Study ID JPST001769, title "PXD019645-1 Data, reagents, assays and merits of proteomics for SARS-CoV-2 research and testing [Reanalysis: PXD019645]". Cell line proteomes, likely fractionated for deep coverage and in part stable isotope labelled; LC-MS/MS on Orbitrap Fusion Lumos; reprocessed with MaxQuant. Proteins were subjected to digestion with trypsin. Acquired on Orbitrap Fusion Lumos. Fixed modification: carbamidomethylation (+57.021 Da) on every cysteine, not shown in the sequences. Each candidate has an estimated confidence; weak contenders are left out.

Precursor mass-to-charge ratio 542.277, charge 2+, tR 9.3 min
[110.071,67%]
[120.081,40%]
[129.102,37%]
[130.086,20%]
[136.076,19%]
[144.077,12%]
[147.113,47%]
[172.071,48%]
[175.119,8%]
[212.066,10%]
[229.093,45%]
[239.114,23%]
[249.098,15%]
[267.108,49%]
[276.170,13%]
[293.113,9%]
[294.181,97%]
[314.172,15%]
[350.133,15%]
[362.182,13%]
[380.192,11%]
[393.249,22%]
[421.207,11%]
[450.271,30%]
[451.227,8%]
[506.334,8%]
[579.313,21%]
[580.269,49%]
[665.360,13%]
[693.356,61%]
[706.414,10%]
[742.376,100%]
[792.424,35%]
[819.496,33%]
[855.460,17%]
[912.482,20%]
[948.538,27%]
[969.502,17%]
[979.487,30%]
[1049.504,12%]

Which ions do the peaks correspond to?
imm(F) 120.081
y1-H2O 129.102
y1-NH3 130.086
imm(Y) 136.076
a2 144.077
y1 147.113
b2 172.071
b3-NH3 212.066
b3 229.093
y2-H2O 276.170
YE internal 293.113
y2 294.181
YEG internal 350.133
y3 393.249
y4 450.271
y5 579.313
y6 742.376
y7 855.460
y8 912.482
y9 969.502

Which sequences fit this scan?
NGGIYEGVFK
Est. probability: 99%

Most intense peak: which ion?
The signal at m/z 742.376 corresponds to y6, namely the last 6 residues (YEGVFK), charge 1+.

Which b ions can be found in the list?
b2 and b3.